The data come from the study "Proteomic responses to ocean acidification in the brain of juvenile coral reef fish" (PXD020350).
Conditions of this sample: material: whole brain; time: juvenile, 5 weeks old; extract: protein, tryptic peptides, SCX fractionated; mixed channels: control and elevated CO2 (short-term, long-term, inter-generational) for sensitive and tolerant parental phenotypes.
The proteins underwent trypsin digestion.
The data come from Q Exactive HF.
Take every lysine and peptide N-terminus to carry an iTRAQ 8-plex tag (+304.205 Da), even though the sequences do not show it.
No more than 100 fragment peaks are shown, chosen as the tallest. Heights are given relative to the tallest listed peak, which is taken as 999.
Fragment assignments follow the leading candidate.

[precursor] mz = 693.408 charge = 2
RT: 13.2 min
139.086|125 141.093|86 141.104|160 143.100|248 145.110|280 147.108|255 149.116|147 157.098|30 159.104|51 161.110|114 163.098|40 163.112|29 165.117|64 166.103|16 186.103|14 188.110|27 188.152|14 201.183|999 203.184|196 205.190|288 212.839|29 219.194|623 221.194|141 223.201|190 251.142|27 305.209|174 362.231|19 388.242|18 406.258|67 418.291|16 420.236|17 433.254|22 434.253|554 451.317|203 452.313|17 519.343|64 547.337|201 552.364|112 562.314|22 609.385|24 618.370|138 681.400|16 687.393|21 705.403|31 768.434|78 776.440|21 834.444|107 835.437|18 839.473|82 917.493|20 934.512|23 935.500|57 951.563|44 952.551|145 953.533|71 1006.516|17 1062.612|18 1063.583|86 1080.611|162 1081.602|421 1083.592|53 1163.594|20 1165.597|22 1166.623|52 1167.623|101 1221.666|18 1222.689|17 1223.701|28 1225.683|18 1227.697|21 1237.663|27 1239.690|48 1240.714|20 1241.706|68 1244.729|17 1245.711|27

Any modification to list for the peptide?
No reportable modification.

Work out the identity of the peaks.
451.317 is y1 +K | 552.364 is y2 +T | 681.400 is y3 +E | 768.434 is y4 +S | 839.473 is y5 +A | 420.236 is y5^2 | 952.551 is y6 +L | 434.253 is b1 +E | 547.337 is b2 +L | 618.370 is b3 +A | 705.403 is b4 +S | 834.444 is b5 +E | 935.500 is b6 +T | 687.393 is b4-H2O | 917.493 is b6-H2O | 406.258 is a1 | 519.343 is a2 | 305.209 is intact tag

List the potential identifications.
ELASETK (secure)

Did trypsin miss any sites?
No missed cleavages.

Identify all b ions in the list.
b1, b2, b3, b4, b5 and b6.